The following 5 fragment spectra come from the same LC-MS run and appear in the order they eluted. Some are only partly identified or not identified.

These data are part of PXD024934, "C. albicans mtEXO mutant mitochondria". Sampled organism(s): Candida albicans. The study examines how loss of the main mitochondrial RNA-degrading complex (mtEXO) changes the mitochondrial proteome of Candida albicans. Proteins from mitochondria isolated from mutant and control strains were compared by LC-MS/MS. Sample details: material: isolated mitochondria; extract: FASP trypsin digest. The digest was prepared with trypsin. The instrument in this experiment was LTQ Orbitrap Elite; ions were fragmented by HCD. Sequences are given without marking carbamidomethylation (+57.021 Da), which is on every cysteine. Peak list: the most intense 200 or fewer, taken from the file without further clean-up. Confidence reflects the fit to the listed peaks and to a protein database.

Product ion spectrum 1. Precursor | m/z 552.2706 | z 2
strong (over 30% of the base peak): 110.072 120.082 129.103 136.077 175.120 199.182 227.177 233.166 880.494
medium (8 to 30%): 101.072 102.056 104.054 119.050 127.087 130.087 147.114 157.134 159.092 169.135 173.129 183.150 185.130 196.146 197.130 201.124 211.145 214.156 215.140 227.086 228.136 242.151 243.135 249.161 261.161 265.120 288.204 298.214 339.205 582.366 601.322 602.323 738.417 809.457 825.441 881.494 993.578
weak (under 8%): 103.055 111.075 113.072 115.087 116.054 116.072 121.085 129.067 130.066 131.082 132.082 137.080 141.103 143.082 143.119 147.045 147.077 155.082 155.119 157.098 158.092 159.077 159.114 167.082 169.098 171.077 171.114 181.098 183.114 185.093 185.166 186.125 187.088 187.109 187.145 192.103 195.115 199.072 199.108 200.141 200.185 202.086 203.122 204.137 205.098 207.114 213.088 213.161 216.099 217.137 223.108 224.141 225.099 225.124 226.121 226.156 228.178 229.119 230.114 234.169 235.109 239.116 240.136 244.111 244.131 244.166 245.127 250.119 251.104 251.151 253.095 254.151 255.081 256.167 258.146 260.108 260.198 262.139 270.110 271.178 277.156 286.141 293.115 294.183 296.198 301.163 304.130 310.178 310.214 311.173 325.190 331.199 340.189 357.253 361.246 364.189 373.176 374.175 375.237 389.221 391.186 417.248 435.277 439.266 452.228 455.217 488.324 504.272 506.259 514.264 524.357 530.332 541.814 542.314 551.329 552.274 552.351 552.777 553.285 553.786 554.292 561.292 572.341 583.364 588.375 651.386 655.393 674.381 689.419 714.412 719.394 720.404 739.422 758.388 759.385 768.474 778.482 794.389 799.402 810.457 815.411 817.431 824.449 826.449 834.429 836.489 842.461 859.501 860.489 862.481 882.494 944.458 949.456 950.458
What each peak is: 110.072 = H immonium; 111.075 = H immonium iso1; 120.082 = F immonium; 121.085 = F immonium iso1; 127.087 = a2; 155.082 = b2; 158.092 = y1-NH3; 175.120 = y1; 270.110 = b3; 271.178 = y2-NH3; 288.204 = y2; 435.277 = y3; 552.274 = precursor²⁺; 552.777 = precursor²⁺ iso1; 572.341 = y4; 719.394 = y5; 720.404 = y5 iso1; 834.429 = y6; 949.456 = y7; 950.458 = y7 iso1
Peptide candidates:
- GPDDFHFLR - 55%
- none of these - 45%

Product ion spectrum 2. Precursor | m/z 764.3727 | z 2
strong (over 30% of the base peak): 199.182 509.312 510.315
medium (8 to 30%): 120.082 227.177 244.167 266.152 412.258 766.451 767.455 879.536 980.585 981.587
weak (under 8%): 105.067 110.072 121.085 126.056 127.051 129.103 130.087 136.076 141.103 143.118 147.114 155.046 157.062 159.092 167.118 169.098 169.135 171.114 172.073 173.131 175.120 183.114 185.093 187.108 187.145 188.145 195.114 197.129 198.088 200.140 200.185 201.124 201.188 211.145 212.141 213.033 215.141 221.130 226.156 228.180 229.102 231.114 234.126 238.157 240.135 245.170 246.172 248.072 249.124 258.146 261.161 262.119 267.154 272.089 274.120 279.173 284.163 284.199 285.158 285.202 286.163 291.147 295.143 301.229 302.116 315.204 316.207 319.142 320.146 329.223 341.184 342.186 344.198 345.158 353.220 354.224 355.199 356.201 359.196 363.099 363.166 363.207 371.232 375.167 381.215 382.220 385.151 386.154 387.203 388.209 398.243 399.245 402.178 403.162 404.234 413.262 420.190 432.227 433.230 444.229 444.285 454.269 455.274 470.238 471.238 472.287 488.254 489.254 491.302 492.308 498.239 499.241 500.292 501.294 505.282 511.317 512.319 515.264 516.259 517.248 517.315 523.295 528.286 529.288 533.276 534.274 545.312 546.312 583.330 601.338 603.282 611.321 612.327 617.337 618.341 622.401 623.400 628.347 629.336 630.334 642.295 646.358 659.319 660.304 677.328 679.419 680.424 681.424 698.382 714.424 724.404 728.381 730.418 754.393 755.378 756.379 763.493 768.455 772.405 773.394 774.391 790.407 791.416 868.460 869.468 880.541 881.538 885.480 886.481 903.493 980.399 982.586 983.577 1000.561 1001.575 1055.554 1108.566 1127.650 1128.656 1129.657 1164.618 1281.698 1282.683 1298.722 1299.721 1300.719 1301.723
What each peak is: 129.103 = y1-H2O; 130.087 = y1-NH3; 136.076 = Y immonium; 147.114 = y1; 248.072 = b2; 258.146 = y2-H2O; 363.099 = b3; 371.232 = y3-H2O; 617.337 = y5; 618.341 = y5 iso1; 730.418 = y6; 983.577 = y9-H2O; 1001.575 = y9; 1164.618 = y10
Peptide candidates:
- SCDYGTLLPMIEK at M+1 - 20%
- GNFLISDDKFDEK - 5%
- none of these - 75%
The evidence is split between these peptides.

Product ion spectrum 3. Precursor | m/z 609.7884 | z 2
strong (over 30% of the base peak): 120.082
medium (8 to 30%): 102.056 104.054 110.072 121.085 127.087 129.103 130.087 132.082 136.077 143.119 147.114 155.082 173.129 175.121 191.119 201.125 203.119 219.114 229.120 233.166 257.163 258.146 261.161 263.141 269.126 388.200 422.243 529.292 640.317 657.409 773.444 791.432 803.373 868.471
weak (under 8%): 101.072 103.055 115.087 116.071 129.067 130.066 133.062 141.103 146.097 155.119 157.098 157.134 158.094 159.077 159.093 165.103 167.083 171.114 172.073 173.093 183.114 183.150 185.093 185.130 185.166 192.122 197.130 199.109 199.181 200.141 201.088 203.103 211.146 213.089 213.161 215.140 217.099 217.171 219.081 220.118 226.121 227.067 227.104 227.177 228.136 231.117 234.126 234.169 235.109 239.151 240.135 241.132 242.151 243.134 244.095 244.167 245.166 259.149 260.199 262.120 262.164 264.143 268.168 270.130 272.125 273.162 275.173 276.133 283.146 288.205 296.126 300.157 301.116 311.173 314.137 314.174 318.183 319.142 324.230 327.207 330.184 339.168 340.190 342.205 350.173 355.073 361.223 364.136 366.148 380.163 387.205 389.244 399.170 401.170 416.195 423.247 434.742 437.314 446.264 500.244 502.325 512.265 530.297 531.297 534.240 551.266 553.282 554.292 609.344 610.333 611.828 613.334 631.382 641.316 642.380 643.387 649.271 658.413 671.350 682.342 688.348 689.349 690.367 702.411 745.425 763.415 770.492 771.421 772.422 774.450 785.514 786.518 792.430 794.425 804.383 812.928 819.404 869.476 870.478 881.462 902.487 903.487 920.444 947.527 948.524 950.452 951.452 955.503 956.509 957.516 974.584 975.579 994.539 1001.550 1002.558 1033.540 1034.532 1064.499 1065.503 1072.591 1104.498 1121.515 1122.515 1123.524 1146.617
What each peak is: 101.072 = Q immonium; 104.054 = M immonium; 120.082 = F immonium; 121.085 = F immonium iso1; 127.087 = a2; 129.103 = y1-H2O; 130.087 = y1-NH3; 136.077 = Y immonium; 147.114 = y1; 155.082 = b2; 241.132 = a3; 257.163 = y2-H2O; 258.146 = y2-NH3; 259.149 = y2-NH3 iso1; 269.126 = b3; 270.130 = b3 iso1; 275.173 = y2; 319.142 = internal-GNF; 366.148 = internal-SMF; 388.200 = a4; 399.170 = b4-NH3; 416.195 = b4; 422.243 = y3; 423.247 = y3 iso1; 553.282 = y4; 640.317 = y5; 641.316 = y5 iso1; 649.271 = b6-NH3; 803.373 = y6; 804.383 = y6 iso1; 950.452 = y7; 951.452 = y7 iso1; 1064.499 = y8; 1065.503 = y8 iso1; 1104.498 = y9-NH3; 1121.515 = y9; 1122.515 = y9 iso1; 1123.524 = y9 iso2
Peptide candidates:
- PGNFYSMFQK - 99%
Precursor error: +6.8 ppm
Source protein: Gcf1p (GCF1, Q59QB8)
Species: Candida albicans
Order not shown by the fragments: none

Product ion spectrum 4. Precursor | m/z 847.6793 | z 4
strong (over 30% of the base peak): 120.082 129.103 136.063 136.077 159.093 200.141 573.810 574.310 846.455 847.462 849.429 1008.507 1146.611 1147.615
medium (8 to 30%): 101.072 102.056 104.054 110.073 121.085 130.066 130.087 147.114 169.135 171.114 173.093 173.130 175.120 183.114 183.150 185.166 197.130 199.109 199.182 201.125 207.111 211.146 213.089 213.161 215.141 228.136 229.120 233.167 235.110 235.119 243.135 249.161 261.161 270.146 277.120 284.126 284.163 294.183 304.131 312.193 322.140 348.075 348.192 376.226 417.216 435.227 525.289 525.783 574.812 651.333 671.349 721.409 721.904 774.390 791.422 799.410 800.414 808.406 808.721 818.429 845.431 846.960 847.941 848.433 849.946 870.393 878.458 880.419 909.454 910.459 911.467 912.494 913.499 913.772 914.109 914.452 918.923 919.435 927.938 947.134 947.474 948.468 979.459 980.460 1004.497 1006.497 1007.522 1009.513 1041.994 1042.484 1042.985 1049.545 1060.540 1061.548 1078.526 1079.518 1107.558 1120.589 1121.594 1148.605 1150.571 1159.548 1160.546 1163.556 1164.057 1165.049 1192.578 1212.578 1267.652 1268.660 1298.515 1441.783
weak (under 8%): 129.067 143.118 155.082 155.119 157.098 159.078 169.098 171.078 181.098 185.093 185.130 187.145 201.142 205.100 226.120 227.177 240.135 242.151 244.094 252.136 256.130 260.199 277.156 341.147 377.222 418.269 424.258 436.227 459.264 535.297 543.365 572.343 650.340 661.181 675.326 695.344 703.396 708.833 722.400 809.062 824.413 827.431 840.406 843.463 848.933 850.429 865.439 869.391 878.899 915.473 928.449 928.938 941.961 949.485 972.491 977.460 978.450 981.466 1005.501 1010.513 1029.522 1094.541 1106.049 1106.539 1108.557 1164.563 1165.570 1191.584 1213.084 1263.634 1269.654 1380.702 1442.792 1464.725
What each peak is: 101.072 = Q immonium; 102.056 = E immonium; 110.073 = H immonium; 120.082 = F immonium; 121.085 = F immonium iso1; 136.077 = Y immonium; 173.130 = a2; 175.120 = y1; 183.114 = b2-H2O; 201.125 = b2; 270.146 = b3-H2O; 304.131 = internal-SSF-H2O; 322.140 = internal-SSF; 348.192 = internal-SFL; 417.216 = b4-H2O; 435.227 = b4; 436.227 = b4 iso1; 525.289 = y8²⁺; 573.810 = y9²⁺; 574.310 = y9²⁺ iso1; 574.812 = y9²⁺ iso2; 671.349 = y5; 721.409 = y12²⁺; 799.410 = y6; 800.414 = y6 iso1; 912.494 = y7; 913.499 = y7 iso1; 913.772 = y23³⁺; 914.109 = y23³⁺ iso1; 914.452 = y23³⁺ iso2; 972.491 = y16-NH3²⁺; 1029.522 = y17-H2O²⁺; 1049.545 = y8; 1146.611 = y9; 1147.615 = y9 iso1; 1163.556 = b11; 1164.563 = b11 iso1; 1165.570 = b11 iso2; 1441.783 = y12; 1442.792 = y12 iso1
Peptide candidates:
- LSSFLVGTDDQFDFEKDPVVPHIQSFVYR at M+2 - 90%
Source protein: Cation-transporting ATPase (CAALFM_C202490CA, A0A1D8PGL4)
Species: Candida albicans
Order not shown by the fragments: L1-S2, S3-F4, L5-V6, G7-Q11, F12-D17, P18-V20, S25-Y28

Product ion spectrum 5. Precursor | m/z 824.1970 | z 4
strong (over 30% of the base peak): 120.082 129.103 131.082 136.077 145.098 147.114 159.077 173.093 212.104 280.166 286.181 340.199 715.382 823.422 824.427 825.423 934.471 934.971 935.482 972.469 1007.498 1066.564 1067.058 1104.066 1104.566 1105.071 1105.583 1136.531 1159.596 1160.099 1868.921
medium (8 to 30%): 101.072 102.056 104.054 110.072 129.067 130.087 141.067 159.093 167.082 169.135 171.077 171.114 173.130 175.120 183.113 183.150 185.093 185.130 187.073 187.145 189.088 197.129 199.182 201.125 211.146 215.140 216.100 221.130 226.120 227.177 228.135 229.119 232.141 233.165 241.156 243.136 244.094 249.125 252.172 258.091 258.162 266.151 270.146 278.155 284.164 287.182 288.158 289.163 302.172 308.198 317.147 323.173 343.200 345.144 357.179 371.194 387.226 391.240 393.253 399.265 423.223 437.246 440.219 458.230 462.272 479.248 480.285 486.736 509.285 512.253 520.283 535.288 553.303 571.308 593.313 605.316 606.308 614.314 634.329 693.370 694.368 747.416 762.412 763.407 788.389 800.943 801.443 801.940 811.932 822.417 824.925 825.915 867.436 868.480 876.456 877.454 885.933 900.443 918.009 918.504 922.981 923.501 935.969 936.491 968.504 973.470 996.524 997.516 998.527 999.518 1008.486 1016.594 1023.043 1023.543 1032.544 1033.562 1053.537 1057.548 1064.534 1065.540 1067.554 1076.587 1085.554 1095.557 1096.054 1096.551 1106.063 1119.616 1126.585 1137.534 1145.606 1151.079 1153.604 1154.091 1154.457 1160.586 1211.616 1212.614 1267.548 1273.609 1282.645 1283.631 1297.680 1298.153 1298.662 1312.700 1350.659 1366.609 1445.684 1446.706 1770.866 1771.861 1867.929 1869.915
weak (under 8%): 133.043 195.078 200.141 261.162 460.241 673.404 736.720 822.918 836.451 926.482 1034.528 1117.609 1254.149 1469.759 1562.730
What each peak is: 102.056 = E immonium; 120.082 = F immonium; 136.077 = Y immonium; 145.098 = a2; 173.093 = b2; 175.120 = y1; 270.146 = internal-ISS-H2O; 284.164 = internal-LST-H2O; 286.181 = b3; 287.182 = b3 iso1; 288.158 = internal-ISS; 302.172 = internal-LST; 308.198 = internal-PPL; 340.199 = internal-PNK; 357.179 = internal-IEN; 387.226 = internal-SSLV; 399.265 = b4; 423.223 = internal-PPLD; 606.308 = y9²⁺; 693.370 = y5; 694.368 = y5 iso1; 822.417 = y6; 823.422 = y6 iso1; 885.933 = y14²⁺; 934.471 = y15²⁺; 934.971 = y15²⁺ iso1; 998.527 = y16²⁺; 1064.534 = y8; 1065.540 = y8 iso1; 1095.557 = y18-NH3²⁺; 1096.054 = y18-NH3²⁺ iso1; 1096.551 = y18-NH3²⁺ iso2; 1104.066 = y18²⁺; 1104.566 = y18²⁺ iso1; 1105.071 = y18²⁺ iso2; 1153.604 = y19²⁺; 1211.616 = y9; 1212.614 = y9 iso1; 1282.645 = y10; 1770.866 = y14; 1771.861 = y14 iso1; 1867.929 = y15; 1868.921 = y15 iso1; 1869.915 = y15 iso2
Peptide candidates:
- TAILSTISSLVPNKPPLDYAFEIENFKER at M+1 - 99%
Source protein: Small ribosomal subunit protein mS35 (CAALFM_C103280WA, Q5AI30)
Species: Candida albicans
Order not shown by the fragments: T1-A2, S5-L10, P12-N13, P16-Y19, E22-I23, N25-E28